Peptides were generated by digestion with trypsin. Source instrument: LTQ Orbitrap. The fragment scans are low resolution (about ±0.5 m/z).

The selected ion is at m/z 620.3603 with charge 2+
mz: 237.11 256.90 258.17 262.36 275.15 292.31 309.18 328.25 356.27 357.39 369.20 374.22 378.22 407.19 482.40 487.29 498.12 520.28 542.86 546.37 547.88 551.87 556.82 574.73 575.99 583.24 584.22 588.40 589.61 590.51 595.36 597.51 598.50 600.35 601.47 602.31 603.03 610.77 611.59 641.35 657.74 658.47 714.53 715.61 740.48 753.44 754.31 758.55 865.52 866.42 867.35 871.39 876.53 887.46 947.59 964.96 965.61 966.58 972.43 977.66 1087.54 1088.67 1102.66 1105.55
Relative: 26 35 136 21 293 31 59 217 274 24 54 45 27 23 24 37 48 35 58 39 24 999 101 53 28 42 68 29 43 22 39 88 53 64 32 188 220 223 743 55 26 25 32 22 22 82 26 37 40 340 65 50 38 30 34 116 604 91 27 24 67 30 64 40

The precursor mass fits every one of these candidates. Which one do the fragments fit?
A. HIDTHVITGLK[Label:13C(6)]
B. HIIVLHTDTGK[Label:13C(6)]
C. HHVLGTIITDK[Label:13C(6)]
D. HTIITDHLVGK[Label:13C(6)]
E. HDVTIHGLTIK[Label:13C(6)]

(C)

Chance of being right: 0.99
Labelled peaks:
| m/z | ion |
|---|---|
| 551.87 | y10(2+) |
| 611.59 | p-H2O(2+) |
| 965.61 | y9 |
| 866.42 | y8 |
| 275.15 | b2 |
| 356.27 | b3-H2O |
| 966.58 | y9+i |
| 753.44 | y7 |
| 1087.54 | b10 |
| 867.35 | y8+i |
| 1102.66 | y10 |
| 369.20 | y3 |
| 374.22 | b3 |
| 595.36 | y5 |
| 487.29 | b4 |
| 758.55 | b7 |
| 947.59 | y9-H2O |
| 1088.67 | b10+i |
| 754.31 | y7+i |
| 482.40 | y4 |
| 357.39 | b3-H2O+i |
| 740.48 | b7-H2O |